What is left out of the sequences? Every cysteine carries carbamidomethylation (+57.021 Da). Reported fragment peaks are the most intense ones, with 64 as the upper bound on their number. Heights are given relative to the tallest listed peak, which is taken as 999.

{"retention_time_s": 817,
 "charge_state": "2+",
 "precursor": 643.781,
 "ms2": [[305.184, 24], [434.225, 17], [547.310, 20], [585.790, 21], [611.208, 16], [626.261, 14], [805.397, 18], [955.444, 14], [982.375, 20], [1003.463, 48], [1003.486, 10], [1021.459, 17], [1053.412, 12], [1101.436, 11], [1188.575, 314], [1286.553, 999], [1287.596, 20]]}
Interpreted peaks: [(305.184, "y3"), (434.225, "y4"), (547.310, "y5"), (611.208, "b5"), (805.397, "y7"), (955.444, "b9-H3PO4"), (982.375, "b8"), (1003.463, "y9-H3PO4"), (1053.412, "b9"), (1101.436, "y9"), (1286.553, "prec")]
Call: GKS(+79.97)EEELEASK
Confidence: fairly high
Elemental formula: C49H84N13O25P | Monoisotopic mass: 1285.5439 Da | Bond coverage: 7 of 10 | Taxon: Homo sapiens | Stretches of unproven order: G1-K2, S3-E4, S10-K11

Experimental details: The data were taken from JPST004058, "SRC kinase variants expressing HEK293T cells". The sample under study is from Homo sapiens. Conditions of this sample: strain: HEK293T; material: cell lysate; extract: TiO2 phosphopeptide enrichment; genotype: GFP only (control). Protease for the digest: trypsin.